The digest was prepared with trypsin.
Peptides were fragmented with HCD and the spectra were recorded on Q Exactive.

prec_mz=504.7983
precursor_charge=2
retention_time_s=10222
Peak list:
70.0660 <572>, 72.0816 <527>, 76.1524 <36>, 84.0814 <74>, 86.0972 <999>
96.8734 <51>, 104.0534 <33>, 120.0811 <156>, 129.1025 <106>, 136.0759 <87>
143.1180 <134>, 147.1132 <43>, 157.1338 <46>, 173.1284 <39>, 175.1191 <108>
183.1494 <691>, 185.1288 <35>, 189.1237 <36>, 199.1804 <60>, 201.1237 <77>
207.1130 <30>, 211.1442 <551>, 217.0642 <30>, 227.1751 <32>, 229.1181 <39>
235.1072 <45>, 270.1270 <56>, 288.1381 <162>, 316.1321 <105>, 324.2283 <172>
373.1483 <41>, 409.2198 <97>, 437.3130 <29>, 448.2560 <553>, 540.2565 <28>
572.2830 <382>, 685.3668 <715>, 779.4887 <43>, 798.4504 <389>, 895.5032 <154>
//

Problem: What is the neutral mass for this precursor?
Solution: 1007.582 Da, from (m/z − 1.00728) × 2.

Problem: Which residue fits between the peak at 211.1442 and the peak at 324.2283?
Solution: The residue mass of leucine or isoleucine (L/I) is 113.0841, which matches the gap of 113.0841.

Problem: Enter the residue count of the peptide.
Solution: The peptide is 8 residues long.

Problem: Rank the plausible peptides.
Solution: LPILYSFR
Match confidence: 99%

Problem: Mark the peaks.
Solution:
175.12	y1
409.22	y3
572.28	y4
685.37	y5
798.45	y6
895.50	y7
448.26	y7^2+
211.14	b2
324.23	b3
437.31	b4
183.15	a2
199.18	int IL-CO
207.11	int SF-CO
227.18	int IL
235.11	int SF
70.07	P immonium
86.10	L/I immonium
120.08	F immonium
136.08	Y immonium